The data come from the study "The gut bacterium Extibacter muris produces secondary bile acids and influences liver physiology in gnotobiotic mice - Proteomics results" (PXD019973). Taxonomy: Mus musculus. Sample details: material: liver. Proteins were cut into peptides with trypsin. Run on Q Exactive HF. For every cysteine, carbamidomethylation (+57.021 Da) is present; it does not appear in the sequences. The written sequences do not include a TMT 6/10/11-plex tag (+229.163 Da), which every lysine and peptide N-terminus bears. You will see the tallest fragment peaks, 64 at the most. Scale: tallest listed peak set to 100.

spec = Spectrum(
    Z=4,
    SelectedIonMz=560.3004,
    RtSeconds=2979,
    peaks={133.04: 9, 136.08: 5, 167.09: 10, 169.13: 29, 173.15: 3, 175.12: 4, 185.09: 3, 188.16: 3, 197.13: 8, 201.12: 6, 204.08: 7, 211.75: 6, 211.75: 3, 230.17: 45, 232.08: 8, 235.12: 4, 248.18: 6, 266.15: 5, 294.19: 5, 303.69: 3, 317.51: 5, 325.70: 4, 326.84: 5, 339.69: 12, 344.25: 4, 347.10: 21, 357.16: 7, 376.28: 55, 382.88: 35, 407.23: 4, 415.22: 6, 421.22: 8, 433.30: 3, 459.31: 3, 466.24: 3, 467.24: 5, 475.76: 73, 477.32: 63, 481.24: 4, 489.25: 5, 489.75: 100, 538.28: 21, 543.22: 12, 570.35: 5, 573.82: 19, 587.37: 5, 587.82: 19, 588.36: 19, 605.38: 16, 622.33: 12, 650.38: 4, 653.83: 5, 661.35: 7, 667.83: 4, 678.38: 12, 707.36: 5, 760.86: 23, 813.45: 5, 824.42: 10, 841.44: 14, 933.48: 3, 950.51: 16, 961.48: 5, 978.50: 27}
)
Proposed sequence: RYEYHPVCADLQTK
How sure: 99%
Competing matches: none found
Mods: only the fixed ones; Formula: C94[13C]8H158N24[15N]2O28S; Intensity explained: 71%; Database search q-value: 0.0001; Source protein: MICOS complex subunit Mic19 (Chchd3, Q9CRB9); Species: Mus musculus; Observed mass: 2237.172 Da; Residues whose order the peaks leave open: R1-E3, A9-D10
Labelled peaks: 489.75 [b(5)++], 477.32 [y(2)], 376.28 [y(1)], 230.17 [cleaved tag], 169.13 [internal PV-CO], 978.50 [b(5)], 760.86 [b(10)++], 538.28 [b(6)++], 347.10 [internal CAD], 588.36 [y(3)-NH3], 587.82 [b(7)++], 605.38 [y(3)], 950.51 [a(5)], 841.44 [b(4)], 543.22 [internal PVCAD], 339.69 [b(3)++], 678.38 [b(3)], 824.42 [b(4)-NH3], 133.04 [imm. C(cam)], 421.22 [b(4)++], 232.08 [internal CA], 197.13 [internal PV], 204.08 [internal CA-CO], 357.16 [internal PVC], 661.35 [b(3)-NH3], 136.08 [imm. Y], 326.84 [b(5)+++], 813.45 [a(4)], 587.37 [y(3)-H2O], 961.48 [b(5)-NH3], 294.19 [y(3)-H2O++], 481.24 [b(5)-NH3++], 235.12 [internal HP], 667.83 [b(8)++], 650.38 [a(3)], 459.31 [y(2)-H2O]